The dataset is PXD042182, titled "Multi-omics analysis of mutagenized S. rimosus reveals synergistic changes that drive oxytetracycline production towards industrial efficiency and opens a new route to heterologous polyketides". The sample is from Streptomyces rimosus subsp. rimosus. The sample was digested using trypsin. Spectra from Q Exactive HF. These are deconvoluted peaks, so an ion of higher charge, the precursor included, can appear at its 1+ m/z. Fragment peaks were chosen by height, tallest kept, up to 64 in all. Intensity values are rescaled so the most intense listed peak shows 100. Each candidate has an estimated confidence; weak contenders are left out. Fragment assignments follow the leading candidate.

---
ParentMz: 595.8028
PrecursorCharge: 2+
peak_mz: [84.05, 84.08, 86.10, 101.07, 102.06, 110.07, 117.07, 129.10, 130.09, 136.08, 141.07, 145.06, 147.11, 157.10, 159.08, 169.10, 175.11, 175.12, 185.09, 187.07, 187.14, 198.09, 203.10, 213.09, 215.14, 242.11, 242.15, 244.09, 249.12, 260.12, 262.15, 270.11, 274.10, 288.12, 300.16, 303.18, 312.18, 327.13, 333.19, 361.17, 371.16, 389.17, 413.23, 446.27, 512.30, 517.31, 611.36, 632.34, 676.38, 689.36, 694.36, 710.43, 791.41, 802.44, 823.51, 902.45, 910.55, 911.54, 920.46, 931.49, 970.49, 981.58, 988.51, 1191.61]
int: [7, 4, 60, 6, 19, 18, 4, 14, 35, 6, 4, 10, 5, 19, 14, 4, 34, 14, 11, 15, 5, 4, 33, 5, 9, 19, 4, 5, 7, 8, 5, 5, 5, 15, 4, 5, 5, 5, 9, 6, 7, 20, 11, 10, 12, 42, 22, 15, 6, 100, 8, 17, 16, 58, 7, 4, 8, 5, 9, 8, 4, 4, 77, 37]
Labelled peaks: y(1) at 175.12, y(2) at 262.15, y(3) at 333.19, y(4) at 446.27, y(5) at 517.31, y(6) at 632.34, y(7) at 689.36, y(8) at 802.44, y(9) at 931.49, y(10) at 988.51, b(2) at 203.10, b(3) at 260.12, b(4) at 389.17, y(10)-H2O at 970.49, b(2)-H2O at 185.09, b(3)-H2O at 242.11, b(4)-H2O at 371.16, a(2) at 175.11, a(4) at 361.17, internal TG-H2O at 141.07, internal TG at 159.08, internal GE at 187.07, internal GDA at 244.09, internal TGE-H2O at 270.11, internal TGE at 288.12, internal GEI at 300.16, imm E-H2O at 84.05, imm L/I at 86.10, imm E at 102.06
Rank 1: TTGEIGDALASR, 99%
Elemental formula: C48H83N15O20
Mass error: -2.4 ppm
Explained intensity: 65%
Bonds covered: 10 of 11
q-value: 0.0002
Neutral mass: 1189.591 Da
Order taken from the database: none